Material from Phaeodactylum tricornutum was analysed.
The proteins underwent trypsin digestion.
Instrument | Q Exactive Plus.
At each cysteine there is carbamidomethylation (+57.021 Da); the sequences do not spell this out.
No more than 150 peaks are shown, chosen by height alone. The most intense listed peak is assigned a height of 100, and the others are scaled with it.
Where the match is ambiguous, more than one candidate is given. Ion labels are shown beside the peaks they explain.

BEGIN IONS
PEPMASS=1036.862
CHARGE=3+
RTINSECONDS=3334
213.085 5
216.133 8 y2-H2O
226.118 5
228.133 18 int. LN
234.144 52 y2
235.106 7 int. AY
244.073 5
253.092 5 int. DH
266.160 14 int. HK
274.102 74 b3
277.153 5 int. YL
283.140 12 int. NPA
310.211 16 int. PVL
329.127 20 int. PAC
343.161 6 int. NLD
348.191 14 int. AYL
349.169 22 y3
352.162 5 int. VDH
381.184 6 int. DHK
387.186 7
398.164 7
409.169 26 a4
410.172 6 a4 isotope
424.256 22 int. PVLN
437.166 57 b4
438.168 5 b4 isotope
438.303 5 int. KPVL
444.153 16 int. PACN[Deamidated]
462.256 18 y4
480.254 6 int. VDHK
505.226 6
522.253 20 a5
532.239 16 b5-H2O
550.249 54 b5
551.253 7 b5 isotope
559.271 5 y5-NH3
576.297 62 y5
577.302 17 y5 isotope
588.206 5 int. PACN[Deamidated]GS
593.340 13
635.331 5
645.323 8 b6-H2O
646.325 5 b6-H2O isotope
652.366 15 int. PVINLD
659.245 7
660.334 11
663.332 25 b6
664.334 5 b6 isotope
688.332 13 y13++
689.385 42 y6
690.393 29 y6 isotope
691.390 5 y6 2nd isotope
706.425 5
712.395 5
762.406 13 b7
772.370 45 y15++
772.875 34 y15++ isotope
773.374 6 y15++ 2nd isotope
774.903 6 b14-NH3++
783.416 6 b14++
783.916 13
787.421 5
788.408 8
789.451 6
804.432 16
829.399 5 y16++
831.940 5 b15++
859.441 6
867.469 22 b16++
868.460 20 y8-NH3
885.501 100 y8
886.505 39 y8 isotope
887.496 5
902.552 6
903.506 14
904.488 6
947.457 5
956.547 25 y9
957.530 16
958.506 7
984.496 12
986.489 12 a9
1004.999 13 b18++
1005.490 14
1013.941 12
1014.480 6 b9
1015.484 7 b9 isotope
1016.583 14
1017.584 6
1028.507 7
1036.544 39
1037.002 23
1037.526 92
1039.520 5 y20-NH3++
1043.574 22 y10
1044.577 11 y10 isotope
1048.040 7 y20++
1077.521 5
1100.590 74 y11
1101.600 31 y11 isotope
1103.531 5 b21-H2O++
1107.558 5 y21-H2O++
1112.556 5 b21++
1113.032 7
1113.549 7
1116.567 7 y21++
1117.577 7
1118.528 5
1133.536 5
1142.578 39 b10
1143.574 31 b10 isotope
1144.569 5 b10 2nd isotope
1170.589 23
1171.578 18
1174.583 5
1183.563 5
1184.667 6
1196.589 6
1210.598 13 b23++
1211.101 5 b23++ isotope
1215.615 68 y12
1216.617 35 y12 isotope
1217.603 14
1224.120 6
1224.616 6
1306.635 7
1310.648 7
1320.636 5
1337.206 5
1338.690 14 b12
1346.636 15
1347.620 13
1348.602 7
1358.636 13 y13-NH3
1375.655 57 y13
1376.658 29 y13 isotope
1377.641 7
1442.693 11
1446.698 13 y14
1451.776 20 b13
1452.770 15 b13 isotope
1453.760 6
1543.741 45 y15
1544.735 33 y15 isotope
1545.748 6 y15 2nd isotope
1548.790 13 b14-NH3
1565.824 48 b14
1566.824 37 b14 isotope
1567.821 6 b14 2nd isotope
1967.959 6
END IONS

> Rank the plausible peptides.
SDAYLLVDHKPVLNPACN[Deamidated]GSAPVINLDSK
Est. probability: 99%

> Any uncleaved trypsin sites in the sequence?
No, none.

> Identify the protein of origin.
UDP-Glucose-Pyrophosphorylase/Phosphoglucomutase (UGP/PGM, B7GE51), residues 368 to 396.

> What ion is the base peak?
m/z: 885.501 | Ion: y8 | Description: the last 8 residues (PVINLDSK), charge 1+